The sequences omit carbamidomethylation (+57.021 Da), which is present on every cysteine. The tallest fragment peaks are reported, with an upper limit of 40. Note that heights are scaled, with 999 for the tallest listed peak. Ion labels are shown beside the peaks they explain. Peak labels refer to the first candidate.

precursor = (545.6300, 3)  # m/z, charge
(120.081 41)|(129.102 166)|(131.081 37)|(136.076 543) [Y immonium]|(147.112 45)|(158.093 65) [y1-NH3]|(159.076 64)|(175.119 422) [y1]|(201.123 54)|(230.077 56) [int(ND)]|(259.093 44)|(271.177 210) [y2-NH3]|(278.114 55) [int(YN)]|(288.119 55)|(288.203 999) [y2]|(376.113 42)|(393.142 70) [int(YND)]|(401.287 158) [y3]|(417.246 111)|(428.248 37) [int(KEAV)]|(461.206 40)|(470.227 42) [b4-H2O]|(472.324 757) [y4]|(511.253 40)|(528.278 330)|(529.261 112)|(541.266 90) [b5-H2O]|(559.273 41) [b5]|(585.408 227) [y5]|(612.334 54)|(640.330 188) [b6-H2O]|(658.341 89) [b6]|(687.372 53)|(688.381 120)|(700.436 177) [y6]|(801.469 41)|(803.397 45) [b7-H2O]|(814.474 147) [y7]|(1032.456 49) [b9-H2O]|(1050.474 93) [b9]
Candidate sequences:
- ETKEAVYNDIALLR [99%]
Molecular formula: C72H119N19O24
Theoretical neutral mass: 1633.8675 Da
Mass error: +0.4 ppm
Backbone bonds with an ion: 9 of 13
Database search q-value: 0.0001
Precursor neutral mass: 1633.868 Da
Order taken from the database: E1-A5

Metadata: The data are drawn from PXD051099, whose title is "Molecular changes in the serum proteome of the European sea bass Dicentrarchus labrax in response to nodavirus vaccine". The biological material was derived from Dicentrarchus labrax. Sample conditions: material: blood serum. The enzyme used for digestion was trypsin. The measurements were made on Orbitrap Exploris 480.